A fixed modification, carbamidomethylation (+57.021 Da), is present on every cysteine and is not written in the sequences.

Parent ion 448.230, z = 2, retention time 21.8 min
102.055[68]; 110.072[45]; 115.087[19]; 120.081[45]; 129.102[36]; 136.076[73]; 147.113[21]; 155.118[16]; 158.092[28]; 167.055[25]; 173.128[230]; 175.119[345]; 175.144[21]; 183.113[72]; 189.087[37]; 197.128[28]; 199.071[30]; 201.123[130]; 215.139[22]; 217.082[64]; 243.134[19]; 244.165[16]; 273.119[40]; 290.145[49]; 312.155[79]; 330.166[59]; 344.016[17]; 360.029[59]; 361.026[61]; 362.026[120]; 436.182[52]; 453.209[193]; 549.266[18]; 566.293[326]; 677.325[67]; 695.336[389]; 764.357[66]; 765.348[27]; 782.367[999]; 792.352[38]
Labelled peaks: 175.12 y(1); 290.15 y(2); 453.21 y(3); 566.29 y(4); 695.34 y(5); 782.37 y(6); 201.12 b(2); 330.17 b(3); 158.09 y(1)-NH3; 273.12 y(2)-NH3; 436.18 y(3)-NH3; 549.27 y(4)-NH3; 677.33 y(5)-H2O; 764.36 y(6)-H2O; 765.35 y(6)-NH3; 183.11 b(2)-H2O; 312.16 b(3)-H2O; 173.13 a(2); 189.09 int. SE-CO; 199.07 int. SE-H2O; 215.14 int. EL-CO; 217.08 int. SE; 243.13 int. EL; 102.06 imm(E); 136.08 imm(Y)
Candidate: ISELYDR
Match confidence: very strong, 99%
Modifications: none; Molecular formula: C39H62N10O14; Measured neutral mass: 894.445 Da; Residues whose order the peaks leave open: none

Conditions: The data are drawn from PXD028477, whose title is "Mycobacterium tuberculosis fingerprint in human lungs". Species listed for the study: Homo sapiens and Mycobacterium tuberculosis H37Rv. The sample: material: exhaled breath condensate; extract: total protein, trypsin digest. Proteins were cut into peptides with trypsin. The measurements were made on Q Exactive HF-X.